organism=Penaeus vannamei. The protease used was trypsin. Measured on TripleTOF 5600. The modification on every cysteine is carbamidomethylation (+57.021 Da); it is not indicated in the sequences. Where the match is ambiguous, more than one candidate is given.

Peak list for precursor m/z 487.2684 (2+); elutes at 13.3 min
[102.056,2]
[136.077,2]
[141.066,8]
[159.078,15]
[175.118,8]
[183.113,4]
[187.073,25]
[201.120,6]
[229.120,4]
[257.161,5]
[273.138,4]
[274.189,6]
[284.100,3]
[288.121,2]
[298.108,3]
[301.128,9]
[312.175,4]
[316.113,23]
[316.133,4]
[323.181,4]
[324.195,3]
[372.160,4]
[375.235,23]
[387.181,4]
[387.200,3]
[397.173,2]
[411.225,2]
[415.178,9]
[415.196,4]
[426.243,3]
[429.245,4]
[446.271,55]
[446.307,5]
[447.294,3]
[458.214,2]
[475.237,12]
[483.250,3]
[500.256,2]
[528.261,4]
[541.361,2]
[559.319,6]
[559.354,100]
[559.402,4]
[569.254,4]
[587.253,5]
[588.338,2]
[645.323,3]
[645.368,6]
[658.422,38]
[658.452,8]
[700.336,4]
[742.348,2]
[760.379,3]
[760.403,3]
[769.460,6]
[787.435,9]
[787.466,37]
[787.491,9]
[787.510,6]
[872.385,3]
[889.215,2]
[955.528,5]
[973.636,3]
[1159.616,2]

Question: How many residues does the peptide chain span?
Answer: A total of 9 residues.

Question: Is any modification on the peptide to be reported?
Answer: No modification to report.

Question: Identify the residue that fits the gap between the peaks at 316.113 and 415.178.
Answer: The observed gap, 99.065, agrees with the residue mass of valine (V), 99.068.

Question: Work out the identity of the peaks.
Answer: 175.118 [y1], 274.189 [y2], 375.235 [y3], 446.271 [y4], 559.354 [y5], 658.422 [y6], 787.466 [y7], 187.073 [b2], 316.113 [b3], 415.178 [b4], 528.261 [b5], 257.161 [y2-NH3], 429.245 [y4-NH3], 769.460 [y7-H2O], 298.108 [b3-H2O], 397.173 [b4-H2O], 159.078 [a2], 288.121 [a3], 229.120 [EV internal], 102.056 [immonium E]

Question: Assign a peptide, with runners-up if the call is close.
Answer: GEEVLATVR
Estimated probability: 0.99